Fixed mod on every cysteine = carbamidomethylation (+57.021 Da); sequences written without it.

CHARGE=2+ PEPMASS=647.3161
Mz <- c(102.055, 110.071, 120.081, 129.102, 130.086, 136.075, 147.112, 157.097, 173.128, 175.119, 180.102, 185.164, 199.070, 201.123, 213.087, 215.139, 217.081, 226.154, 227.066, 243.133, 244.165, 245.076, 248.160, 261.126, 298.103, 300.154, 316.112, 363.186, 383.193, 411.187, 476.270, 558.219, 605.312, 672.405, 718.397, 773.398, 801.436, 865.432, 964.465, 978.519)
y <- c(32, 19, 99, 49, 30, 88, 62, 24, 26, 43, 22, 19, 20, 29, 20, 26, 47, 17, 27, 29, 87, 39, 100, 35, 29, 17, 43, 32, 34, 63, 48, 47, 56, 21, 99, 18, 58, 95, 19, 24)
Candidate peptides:
1) EDALM(ox)LELDTK: 0.99
Formula: C54H92N12O22S
Precursor error: +0.5 ppm
Bonds covered: 9 of 10
Protein match: Mucin-2 (MUC2, Q02817)
Precursor neutral mass: 1292.618 Da
Residues whose order the peaks leave open: E1-D2
Peak annotations: y1 at 147.112; y2 at 248.160; y3 at 363.186; y4 at 476.270; y5 at 605.312; y6 at 718.397; y7 at 865.432; y8 at 978.519; b2 at 245.076; b3 at 316.112; y1-H2O at 129.102; y1-NH3 at 130.086; y7-CH4SO at 801.436; b2-H2O at 227.066; b3-H2O at 298.103; b4-H2O at 411.187; b5-H2O at 558.219; a1 at 102.055; a2 at 217.081; internal LE-CO at 215.139; internal LE at 243.133; internal LM(ox) at 261.126; internal DAL at 300.154

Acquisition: This sample is of Homo sapiens origin. Sample details: material: colorectal tissue, microdissected cells (FFPE); clinical group: normal mucosa. The digest was prepared with trypsin. Acquired with HCD fragmentation.